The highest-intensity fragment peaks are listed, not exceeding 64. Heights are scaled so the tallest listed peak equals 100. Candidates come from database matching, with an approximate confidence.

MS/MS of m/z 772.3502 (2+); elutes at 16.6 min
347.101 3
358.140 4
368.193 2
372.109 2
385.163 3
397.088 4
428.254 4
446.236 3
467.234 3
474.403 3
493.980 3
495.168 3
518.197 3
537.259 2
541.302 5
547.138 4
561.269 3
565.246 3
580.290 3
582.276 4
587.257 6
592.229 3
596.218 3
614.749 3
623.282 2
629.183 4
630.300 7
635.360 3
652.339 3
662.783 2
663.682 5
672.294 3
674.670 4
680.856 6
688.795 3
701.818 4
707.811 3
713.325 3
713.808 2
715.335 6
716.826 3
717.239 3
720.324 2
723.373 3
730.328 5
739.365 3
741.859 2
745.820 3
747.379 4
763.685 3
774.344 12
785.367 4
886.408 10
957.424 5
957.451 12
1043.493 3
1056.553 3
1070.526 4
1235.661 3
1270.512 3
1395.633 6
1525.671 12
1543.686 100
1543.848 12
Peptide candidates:
1. NANC[Propionamide]LATSHDGDVR (fairly high, 90%)
Molecular formula: C60H98N22O24S; Bond coverage: 8 of 13; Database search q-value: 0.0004; Organism: Homo sapiens; Residues the ladder does not order: A2-C4, S8-H9, G11-D12, V13-R14
Peak assignments:
y9 957.451
y8 886.408
y13++ 715.335
b5 587.257
y7 785.367
y10 1070.526
y5 561.269
y4 446.236
b12 1270.512

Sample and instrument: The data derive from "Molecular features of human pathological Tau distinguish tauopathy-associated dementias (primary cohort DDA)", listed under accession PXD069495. This sample is of Homo sapiens origin. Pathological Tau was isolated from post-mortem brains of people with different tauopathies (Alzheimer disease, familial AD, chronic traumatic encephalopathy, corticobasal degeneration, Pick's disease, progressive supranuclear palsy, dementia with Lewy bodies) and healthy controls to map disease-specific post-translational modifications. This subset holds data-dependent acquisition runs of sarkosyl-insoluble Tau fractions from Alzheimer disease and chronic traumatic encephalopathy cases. Sample conditions: material: cerebral cortex; clinical group: chronic traumatic encephalopathy; extract: sarkosyl-insoluble fraction. Digested with trypsin. Run on timsTOF Pro.